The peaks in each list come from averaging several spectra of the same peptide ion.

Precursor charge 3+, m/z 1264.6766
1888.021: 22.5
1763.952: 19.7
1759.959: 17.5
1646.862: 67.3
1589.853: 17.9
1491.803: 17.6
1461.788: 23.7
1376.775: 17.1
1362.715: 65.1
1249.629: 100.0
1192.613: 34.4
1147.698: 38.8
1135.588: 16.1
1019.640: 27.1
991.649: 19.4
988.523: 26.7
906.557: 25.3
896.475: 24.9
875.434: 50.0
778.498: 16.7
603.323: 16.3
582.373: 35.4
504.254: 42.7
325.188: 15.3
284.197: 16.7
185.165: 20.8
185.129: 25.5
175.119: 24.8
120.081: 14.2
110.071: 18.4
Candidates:
#1 IVNVRPVQIQGGDDSNVIGAIGGAVLGGFLGNTVGGGTGR: 99%
Chemical formula: C163H271N51O53; Theoretical neutral mass: 3791.0078 Da; From protein: Outer membrane lipoprotein SlyB (slyB, P0A905); Position in protein: 45-84; Taxon: Escherichia coli
Annotated peaks: imm F (120.081), y1 (175.119), internal AI (185.129), a2 (185.165), internal AVL (284.197), internal PVQ (325.188), y6 (504.254), b5 (582.373), y7 (603.323), b7 (778.498), y10 (875.434), b17^2 (896.475), b8 (906.557), y11 (988.523), a9 (991.649), b9 (1019.640), y12 (1135.588), b10 (1147.698), y13 (1192.613), y14 (1249.629), y15 (1362.715), b13 (1376.775), y16 (1461.788), b14 (1491.803), y18 (1589.853), y19 (1646.862), y20 (1759.959), y22 (1888.021)

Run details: This sample is of Escherichia coli origin. Frag. method: HCD.